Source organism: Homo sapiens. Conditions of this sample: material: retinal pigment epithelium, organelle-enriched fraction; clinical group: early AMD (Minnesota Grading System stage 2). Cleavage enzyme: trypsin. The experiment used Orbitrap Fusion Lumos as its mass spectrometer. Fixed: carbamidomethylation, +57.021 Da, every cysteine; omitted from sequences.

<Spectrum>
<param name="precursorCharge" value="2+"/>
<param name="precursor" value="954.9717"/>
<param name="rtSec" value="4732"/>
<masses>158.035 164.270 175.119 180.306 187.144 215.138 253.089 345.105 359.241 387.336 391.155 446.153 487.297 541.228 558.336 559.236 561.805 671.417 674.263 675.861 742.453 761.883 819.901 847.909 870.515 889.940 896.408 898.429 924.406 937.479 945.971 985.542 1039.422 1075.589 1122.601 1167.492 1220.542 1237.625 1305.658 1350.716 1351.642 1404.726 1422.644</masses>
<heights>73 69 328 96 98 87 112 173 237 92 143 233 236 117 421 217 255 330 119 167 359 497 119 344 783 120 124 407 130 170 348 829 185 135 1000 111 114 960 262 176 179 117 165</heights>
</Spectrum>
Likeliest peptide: ITGDGDIDHDQALAQAIR (0.99)
PTMs: none; Molecular formula: C79H129N25O30; Mass error: -2.6 ppm; Explained intensity: 81%; Cleavages seen: 14 of 17; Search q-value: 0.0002; Source protein: Band 4.1-like protein 2 (EPB41L2, O43491); Residues: 960-977; Organism: Homo sapiens; Neutral mass: 1907.929 Da
Peak identities: y1 (175.119); a2 (187.144); b2 (215.138); GDGD internal (345.105); y3 (359.241); y4 (487.297); b6-H2O (541.228); y5 (558.336); b6 (559.236); y10²⁺ (561.805); y6 (671.417); y12²⁺ (675.861); y7 (742.453); y14²⁺ (761.883); y16²⁺ (847.909); y8 (870.515); a9 (896.408); y17²⁺ (898.429); b9 (924.406); p-H2O²⁺ (945.971); y9 (985.542); b10 (1039.422); y10 (1122.601); b11 (1167.492); y11 (1237.625); y12 (1350.716); b14 (1422.644)